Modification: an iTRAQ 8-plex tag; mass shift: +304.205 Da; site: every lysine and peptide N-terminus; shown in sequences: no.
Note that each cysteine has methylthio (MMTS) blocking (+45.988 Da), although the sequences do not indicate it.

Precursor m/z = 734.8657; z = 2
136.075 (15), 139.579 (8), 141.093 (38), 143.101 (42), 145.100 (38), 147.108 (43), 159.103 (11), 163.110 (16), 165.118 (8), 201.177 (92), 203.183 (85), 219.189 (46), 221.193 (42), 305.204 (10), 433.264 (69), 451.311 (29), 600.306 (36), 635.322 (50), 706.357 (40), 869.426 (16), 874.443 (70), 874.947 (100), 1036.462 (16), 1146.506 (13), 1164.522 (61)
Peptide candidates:
- QSDAYCK: almost certain
Molecular formula: C48[13C]14H101N15[15N]2O19S2 | Monoisotopic mass: 1467.7311 Da | Precursor mass error: -9.7 ppm | Explained intensity: 27% | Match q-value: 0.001 | Source protein: ADP-ribose pyrophosphatase, mitochondrial (Nudt9, A0A0V1F0D3) | Residues: 44-50
Fragment ions:
136.075 15 immonium Y
139.579 8 ?
141.093 38 ?
143.101 42 ?
145.100 38 ?
147.108 43 ?
159.103 11 ?
163.110 16 ?
165.118 8 ?
201.177 92 ?
203.183 85 ?
219.189 46 ?
221.193 42 ?
305.204 10 ?
433.264 69 b1
451.311 29 y1
600.306 36 y2
635.322 50 b3
706.357 40 b4
869.426 16 b5
874.443 70 ?
874.947 100 ?
1036.462 16 y6
1146.506 13 ?
1164.522 61 ?

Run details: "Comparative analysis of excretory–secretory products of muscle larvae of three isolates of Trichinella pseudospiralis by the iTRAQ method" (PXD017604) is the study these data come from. The sample comes from Trichinella pseudospiralis. Experimental condition: material: excretory-secretory products of muscle larvae; time: muscle larva stage; isolates mixed: USA, Australia, Russia (2 channels each). Digestion of the proteins employed trypsin. The instrument was Q Exactive.